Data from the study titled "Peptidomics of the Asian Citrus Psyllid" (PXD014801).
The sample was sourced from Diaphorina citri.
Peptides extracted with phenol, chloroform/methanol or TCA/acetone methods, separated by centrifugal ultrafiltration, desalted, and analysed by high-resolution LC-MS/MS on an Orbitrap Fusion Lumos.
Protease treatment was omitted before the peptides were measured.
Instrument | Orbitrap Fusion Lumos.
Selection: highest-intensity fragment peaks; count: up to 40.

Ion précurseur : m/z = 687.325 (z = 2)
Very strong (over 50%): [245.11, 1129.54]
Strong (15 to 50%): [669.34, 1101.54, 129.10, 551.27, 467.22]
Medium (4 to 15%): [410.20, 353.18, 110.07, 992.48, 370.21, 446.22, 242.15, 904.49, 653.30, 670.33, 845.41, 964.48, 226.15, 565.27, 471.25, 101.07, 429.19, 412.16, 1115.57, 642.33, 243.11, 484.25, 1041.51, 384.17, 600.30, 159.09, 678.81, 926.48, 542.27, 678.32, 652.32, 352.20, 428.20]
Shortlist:
  SSGTDQLRFHPE [high]
Mods: none
Elemental formula: C58H88N18O21
Monoisotopic mass: 1372.6371 Da
Share of listed intensity explained: 55%
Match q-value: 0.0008
Protein: Uncharacterized protein ZC21.3-like (LOC103518590, A0A3Q0JGE8)
Location: 44-55
Species: Diaphorina citri
Explained peaks: 245.11 y2, 926.48 y7, 1041.51 y8, 600.30 y10++, 845.41 b8, 992.48 b9, 1129.54 b10, 565.27 b10++, 964.48 a9, 1101.54 a10, 678.32 prec-H2O++, 678.81 prec-NH3++, 242.15 int. QL, 101.07 imm. Q, 110.07 imm. H